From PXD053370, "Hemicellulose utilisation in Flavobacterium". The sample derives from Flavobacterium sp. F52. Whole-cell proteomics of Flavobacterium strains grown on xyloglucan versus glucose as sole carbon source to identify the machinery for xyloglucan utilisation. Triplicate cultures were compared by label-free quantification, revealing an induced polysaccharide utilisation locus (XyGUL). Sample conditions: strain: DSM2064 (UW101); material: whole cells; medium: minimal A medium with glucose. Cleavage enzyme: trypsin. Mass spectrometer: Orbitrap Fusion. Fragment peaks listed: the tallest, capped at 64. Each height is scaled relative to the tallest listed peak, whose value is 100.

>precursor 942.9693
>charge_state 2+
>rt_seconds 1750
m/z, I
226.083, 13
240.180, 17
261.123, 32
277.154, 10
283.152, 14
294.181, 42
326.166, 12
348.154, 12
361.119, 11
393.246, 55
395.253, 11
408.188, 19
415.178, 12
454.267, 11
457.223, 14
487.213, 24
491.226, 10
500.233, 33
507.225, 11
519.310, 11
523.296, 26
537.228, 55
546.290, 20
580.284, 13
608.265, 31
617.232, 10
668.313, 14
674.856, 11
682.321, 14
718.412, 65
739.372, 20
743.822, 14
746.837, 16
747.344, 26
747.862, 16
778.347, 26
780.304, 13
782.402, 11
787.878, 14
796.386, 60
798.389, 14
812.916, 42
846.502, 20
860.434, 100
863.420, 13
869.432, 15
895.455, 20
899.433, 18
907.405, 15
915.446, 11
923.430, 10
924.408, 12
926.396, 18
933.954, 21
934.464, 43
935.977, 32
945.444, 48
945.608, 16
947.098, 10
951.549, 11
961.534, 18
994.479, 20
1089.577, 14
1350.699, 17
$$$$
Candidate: PYFEASTGADKPVEVKF
Match probability: 99%
Mods: none
Mass error: -3.4 ppm
Explained intensity: 57%
Backbone bonds with an ion: 12 of 16
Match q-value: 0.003
Annotated peaks: b2 at 261.123 | y2-17 at 277.154 | y2 at 294.181 | int. PVE at 326.166 | int. FEA at 348.154 | y3 at 393.246 | b3 at 408.188 | int. KPVE at 454.267 | b4 at 537.228 | b5 at 608.265 | y13^2+ at 674.856 | b13^2+ at 682.321 | y6 at 718.412 | y14^2+ at 739.372 | b14^2+ at 746.837 | b14^2+ 13C at 747.344 | b7-18 at 778.347 | b15-17^2+ at 787.878 | b15^2+ at 796.386 | y15^2+ at 812.916 | y7 at 846.502 | b16^2+ at 860.434 | b9 at 924.408 | p-18^2+ at 933.954 | p-17^2+ at 934.464 | y8 at 961.534 | y10 at 1089.577